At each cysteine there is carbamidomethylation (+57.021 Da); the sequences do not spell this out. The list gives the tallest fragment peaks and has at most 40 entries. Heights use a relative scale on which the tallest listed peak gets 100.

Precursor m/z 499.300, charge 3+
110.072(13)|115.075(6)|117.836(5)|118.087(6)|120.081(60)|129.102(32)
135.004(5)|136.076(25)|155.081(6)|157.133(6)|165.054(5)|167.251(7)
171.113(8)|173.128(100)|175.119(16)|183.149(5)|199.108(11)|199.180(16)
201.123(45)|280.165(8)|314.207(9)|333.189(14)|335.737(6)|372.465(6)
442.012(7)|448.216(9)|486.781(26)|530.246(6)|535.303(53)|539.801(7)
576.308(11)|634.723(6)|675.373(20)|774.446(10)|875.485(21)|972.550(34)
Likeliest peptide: SLLLPPTVVKDSAR
Assignment confidence: 0.99
PTMs: none
Monoisotopic mass: 1494.8770 Da
Backbone bonds with an ion: 11 of 13
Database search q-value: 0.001
Precursor neutral mass: 1494.878 Da
Marked peaks:
- y1, 175.119
- y3, 333.189
- y4, 448.216
- y5, 576.308
- y6, 675.373
- y7, 774.446
- y8, 875.485
- y9, 972.550
- y9^2+, 486.781
- y10^2+, 535.303
- b2, 201.123
- b3, 314.207
- a2, 173.128
- internal PT-CO, 171.113
- internal PT, 199.108

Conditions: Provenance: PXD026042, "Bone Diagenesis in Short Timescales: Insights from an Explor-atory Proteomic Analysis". The analysed material came from Rattus rattus. Exploratory bottom-up proteomics of rat limb bones to see how post-mortem conditions affect bone protein decay over short forensic timescales. Whole carcasses and excised fleshed limbs were exposed on a plastic surface, and defleshed bones were buried in soil. Samples were retrieved at intervals over 28 weeks, with 0-week controls. Sample conditions: material: limb bone; extract: acid-insoluble guanidine hydrochloride extract. Protease for the digest: trypsin. Analysis was carried out on Q Exactive HF.